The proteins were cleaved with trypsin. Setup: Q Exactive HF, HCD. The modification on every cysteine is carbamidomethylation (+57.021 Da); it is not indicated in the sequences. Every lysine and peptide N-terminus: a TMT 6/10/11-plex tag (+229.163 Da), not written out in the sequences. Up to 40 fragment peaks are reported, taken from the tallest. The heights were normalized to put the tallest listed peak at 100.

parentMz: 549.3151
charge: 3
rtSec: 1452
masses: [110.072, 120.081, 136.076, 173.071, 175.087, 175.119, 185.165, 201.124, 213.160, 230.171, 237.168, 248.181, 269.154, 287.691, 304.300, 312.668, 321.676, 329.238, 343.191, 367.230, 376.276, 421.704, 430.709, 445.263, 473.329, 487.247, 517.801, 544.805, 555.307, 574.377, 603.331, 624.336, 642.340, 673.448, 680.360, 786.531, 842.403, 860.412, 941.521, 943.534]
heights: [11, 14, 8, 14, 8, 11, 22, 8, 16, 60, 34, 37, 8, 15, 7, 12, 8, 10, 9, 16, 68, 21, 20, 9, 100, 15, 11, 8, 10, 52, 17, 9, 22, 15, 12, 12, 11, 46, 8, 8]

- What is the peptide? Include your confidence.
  {"HTSSW(diox)LVTPK": "fairly confident, 90%"}

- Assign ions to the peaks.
  y2: 473.33
y1: 376.28
tag ion: 230.17
y3: 574.38
b5: 860.41
y2²⁺: 237.17
b4: 642.34
int(LV-CO): 185.17
b5-H2O²⁺: 421.70
b5²⁺: 430.71
int(LV): 213.16
b1: 367.23
b6²⁺: 487.25
y4: 673.45
y3²⁺: 287.69
y5: 786.53
b4-H2O²⁺: 312.67
b5-H2O: 842.40
H immonium: 110.07
b3: 555.31
b4-H2O: 624.34
b3-H2O²⁺: 269.15
b4²⁺: 321.68
int(VT): 201.12

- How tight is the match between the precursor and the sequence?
  The deviation from the calculated m/z of 549.3153 is -0.4 ppm.